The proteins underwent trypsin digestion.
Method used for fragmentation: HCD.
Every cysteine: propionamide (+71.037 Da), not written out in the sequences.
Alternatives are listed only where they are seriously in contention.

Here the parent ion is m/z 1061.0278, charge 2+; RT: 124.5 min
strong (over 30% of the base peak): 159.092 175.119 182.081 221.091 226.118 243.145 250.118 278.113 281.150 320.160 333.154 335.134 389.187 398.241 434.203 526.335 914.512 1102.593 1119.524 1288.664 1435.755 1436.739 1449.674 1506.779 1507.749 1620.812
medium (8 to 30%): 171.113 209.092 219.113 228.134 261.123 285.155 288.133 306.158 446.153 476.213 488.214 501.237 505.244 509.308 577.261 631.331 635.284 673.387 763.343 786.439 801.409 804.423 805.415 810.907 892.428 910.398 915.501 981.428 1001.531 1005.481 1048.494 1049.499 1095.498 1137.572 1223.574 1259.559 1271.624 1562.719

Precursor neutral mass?
2120.041 Da, the result of (m/z minus 1.00728) times 2.

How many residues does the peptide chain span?
Residue count: 18.

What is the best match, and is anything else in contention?
IGINKPYQSTWFANYGVY (99%)

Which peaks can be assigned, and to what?
159.092,imm. W
335.134,internal-NYG
1102.593,b10
182.081,y1
526.335,b5
1288.664,b11
398.241,b4
320.160,y3-H2O
914.512,b8
1620.812,b14
281.150,y2
1506.779,b13
333.154,internal-FAN
434.203,internal-NYGV
1435.755,b12
1001.531,b9
892.428,b15^2
786.439,b7
1271.624,b11-NH3
509.308,b5-NH3
501.237,y4
285.155,internal-GIN
476.213,internal-PYQS
763.343,internal-PYQSTW
577.261,internal-PYQST
171.113,b2
810.907,b14^2

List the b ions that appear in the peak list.
b2, b4, b5, b7, b8, b9, b10, b11, b12, b13, b14 and b15.

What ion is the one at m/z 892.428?
You are looking at b15^2 at m/z 892.428, which corresponds to the first 15 residues (IGINKPYQSTWFANY), charge 2+.

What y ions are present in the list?
y1, y2 and y4.